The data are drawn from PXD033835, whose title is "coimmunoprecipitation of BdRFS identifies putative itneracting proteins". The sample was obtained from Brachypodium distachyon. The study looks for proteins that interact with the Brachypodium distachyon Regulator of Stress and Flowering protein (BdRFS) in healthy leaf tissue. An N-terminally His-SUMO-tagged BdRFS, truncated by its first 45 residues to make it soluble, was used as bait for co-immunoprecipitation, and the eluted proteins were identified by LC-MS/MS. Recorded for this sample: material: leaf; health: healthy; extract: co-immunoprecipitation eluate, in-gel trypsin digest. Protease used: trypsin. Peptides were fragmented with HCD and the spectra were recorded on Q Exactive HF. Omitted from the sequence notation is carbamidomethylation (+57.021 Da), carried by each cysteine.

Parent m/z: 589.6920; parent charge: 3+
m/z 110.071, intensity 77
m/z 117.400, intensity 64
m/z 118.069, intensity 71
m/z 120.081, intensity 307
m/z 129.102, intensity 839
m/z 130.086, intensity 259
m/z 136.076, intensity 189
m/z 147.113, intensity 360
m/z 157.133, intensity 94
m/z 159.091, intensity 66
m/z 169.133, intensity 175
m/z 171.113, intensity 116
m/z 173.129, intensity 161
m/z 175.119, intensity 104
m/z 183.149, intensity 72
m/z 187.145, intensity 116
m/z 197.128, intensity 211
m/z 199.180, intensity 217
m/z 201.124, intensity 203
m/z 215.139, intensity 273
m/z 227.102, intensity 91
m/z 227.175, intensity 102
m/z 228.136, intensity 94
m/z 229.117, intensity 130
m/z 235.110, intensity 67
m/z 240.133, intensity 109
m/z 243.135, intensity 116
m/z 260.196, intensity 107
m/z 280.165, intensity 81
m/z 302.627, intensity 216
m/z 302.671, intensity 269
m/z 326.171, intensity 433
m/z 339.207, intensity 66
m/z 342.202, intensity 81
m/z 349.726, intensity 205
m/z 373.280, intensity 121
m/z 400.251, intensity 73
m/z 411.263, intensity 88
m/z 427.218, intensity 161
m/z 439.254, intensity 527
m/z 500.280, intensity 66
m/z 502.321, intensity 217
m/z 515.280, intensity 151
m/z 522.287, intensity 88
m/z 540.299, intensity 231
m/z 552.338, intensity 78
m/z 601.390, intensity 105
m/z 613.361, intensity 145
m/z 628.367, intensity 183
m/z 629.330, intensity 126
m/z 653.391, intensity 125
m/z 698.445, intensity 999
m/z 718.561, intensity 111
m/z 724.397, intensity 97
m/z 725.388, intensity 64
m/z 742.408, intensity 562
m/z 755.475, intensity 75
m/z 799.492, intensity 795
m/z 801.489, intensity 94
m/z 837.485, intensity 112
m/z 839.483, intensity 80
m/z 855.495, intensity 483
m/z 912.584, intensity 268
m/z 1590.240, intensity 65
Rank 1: INKGTVEIITPVELIK (0.99)
Backbone bonds with an ion: 11 of 15
Protein: 60S acidic ribosomal protein P0 (LOC104583534, I1I0P9)
Residues: 150-165
Measured neutral mass: 1766.054 Da
Fragment assignments: y1-H2O (129.102), y1-NH3 (130.086), y1 (147.113), int PV-CO (169.133), int TV-CO (173.129), y3++ (187.145), int PV (197.128), int II-CO (199.180), int TV (201.124), int IT (215.139), int II (227.175), b2 (228.136), int VE (229.117), int EI (243.135), y2 (260.196), int PVE (326.171), b3-NH3 (339.207), int VEI (342.202), y6++ (349.726), y3 (373.280), y7++ (400.251), int ITPV (411.263), int TPVE (427.218), int PVEL (439.254), y4 (502.321), int PVELI (552.338), y5 (601.390), b6 (613.361), y6 (698.445), b7-H2O (724.397), b7-NH3 (725.388), b7 (742.408), y7 (799.492), b8-H2O (837.485), b8 (855.495), y8 (912.584)